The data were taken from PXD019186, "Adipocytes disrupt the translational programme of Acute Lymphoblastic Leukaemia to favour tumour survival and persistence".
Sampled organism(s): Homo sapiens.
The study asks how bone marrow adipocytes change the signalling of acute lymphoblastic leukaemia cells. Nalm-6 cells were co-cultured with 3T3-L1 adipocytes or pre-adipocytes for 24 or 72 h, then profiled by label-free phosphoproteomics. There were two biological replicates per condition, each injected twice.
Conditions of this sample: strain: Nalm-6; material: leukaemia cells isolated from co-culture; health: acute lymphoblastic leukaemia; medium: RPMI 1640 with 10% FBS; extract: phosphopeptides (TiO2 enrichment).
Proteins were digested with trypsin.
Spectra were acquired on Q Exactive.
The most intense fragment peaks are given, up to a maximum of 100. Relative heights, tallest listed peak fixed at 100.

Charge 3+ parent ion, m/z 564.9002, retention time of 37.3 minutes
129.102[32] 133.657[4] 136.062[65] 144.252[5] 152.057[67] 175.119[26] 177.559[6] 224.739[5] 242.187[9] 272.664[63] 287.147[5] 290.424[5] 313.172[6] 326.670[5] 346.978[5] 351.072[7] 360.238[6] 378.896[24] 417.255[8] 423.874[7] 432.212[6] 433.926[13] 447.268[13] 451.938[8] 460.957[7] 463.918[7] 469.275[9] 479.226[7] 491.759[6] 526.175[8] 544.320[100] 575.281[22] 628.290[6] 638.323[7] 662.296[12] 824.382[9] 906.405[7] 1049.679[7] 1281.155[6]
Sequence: KLT[+79.9663]S[+79.9663]DEEGEPSGKR
Est. probability: 0.90
Not ruled out: none in contention
Modified residues: phosphorylation on T3 and phosphorylation on S4 | Error: -1.0 ppm | Share of listed intensity explained: 35% | Cleavages seen: 5 of 13 | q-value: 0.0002 | From protein: RNA polymerase-associated protein LEO1 (LEO1, Q8WVC0) | Residues: 627-640 | Protein's organism: Homo sapiens
Labelled peaks: 544.320 = y5; 272.664 = y5^2+; 175.119 = y1; 447.268 = y4; 242.187 = b2; 360.238 = y3